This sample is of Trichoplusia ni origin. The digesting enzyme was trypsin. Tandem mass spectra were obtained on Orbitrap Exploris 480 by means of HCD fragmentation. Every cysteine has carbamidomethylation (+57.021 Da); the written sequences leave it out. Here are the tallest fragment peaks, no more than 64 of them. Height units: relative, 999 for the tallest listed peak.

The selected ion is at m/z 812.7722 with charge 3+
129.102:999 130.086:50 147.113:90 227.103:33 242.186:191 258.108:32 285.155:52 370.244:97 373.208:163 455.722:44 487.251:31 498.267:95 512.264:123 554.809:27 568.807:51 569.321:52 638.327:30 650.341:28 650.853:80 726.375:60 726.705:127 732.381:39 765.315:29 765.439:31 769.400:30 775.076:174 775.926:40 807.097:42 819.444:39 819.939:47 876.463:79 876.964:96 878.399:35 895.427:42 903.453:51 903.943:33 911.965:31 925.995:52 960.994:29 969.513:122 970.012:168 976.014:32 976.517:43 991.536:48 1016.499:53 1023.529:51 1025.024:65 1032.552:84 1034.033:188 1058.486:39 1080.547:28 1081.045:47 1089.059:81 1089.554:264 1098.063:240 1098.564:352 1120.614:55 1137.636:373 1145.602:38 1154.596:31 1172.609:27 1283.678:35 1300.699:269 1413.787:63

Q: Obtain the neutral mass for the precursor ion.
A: In daltons, 2435.295, from (m/z − 1.00728) × 3.

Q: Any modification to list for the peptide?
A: The answer is no.

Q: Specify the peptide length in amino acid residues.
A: Residues: 21.

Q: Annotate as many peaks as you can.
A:
- y1 +K, 147.113
- y3 +PE, 373.208
- y4 +N, 487.251
- y10, 1137.636
- y10^2+, 569.321
- y11 +Y, 1300.699
- y11^2+, 650.853
- y12 +I, 1413.787
- y13^2+ +H, 775.926
- y14^2+ +S, 819.444
- y15^2+ +N, 876.463
- y17^2+ +SV, 969.513
- y18^2+ +E, 1034.033
- y19^2+ +Q, 1098.063
- y19^3+, 732.381
- y20^3+ +K, 775.076
- b2 +IK, 242.186
- b3 +Q, 370.244
- b9, 1023.529
- b9^2+, 512.264
- b10^2+ +I, 568.807
- b11^2+ +Y, 650.341
- b16^2+, 925.995
- b18^2+ +VN, 1032.552
- b20^2+ +PE, 1145.602
- y1-H2O, 129.102
- y1-NH3, 130.086
- y10-NH3, 1120.614
- y11-NH3, 1283.678
- y17-NH3^2+, 960.994
- y18-H2O^2+, 1025.024
- y19-H2O^2+, 1089.059
- y19-NH3^2+, 1089.554
- precursor-NH3^3+, 807.097
- int. PE, 227.103
- int. QE, 258.108
- y14^2+ isotope, 819.939
- y15^2+ isotope, 876.964
- y17^2+ isotope, 970.012
- y19^2+ isotope, 1098.564

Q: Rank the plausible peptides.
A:
* IKQESVNSHIYPAIRNVNPEK	secure